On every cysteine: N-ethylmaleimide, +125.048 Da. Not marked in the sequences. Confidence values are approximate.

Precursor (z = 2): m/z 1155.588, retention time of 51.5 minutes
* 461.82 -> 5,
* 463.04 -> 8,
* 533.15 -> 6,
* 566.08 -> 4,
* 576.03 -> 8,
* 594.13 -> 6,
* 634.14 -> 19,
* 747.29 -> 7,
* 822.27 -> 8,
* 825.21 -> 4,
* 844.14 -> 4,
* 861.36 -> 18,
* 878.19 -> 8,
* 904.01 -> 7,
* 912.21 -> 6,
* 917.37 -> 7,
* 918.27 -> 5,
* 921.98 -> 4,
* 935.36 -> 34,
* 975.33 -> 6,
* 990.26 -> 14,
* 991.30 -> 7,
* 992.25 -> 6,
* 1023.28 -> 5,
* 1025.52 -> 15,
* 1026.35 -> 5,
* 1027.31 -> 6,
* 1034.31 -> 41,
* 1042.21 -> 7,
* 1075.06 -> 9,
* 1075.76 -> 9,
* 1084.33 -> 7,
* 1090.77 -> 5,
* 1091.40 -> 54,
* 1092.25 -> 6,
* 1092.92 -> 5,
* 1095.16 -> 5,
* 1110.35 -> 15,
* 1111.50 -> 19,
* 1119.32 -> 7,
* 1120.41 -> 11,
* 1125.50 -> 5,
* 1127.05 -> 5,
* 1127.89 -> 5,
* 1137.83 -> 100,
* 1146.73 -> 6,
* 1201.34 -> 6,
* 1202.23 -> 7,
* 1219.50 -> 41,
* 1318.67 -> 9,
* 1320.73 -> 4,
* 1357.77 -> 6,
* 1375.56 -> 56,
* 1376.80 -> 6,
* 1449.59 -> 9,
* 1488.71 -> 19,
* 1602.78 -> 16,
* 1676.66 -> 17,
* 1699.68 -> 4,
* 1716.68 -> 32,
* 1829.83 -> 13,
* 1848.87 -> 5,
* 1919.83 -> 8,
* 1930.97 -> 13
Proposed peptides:
* LEHTINNLGVQTENITAAESR: 99%
Modified residues: none
Monoisotopic mass: 2309.1612 Da
Explained intensity: 61%
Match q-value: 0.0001
Stretches of unproven order: L1-E2, E19-R21
Peaks accounted for: 533.15 y5+, 634.14 y6+ +T, 747.29 y7+ +I, 861.36 y8+ +N, 990.26 y9+ +E, 1091.40 y10+ +T, 1219.50 y11+ +Q, 1318.67 y12+ +V, 1375.56 y13+ +G, 1488.71 y14+ +L, 1602.78 y15+ +N, 1716.68 y16+ +N, 1829.83 y17+ +I, 1930.97 y18+ +T, 1034.31 y19++ +H, 594.13 b5+, 822.27 b7+ +NN, 935.36 b8+ +L, 1320.73 b12+, 1449.59 b13+ +E, 1676.66 b15+ +NI, 1848.87 b17+ +TA, 1919.83 b18+ +A, 1699.68 y16-NH3+, 463.04 b4-H2O+, 917.37 b8-H2O+, 975.33 b9-NH3+, 1025.52 y19-H2O++ or b19++, 991.30 y9+ M+1, 1092.25 y10+ M+1

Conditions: Cleaved with trypsin. Precursors were fragmented using CID; instrument: Orbitrap Fusion Lumos. Fragments were measured at unit resolution, so match them within 0.5 m/z.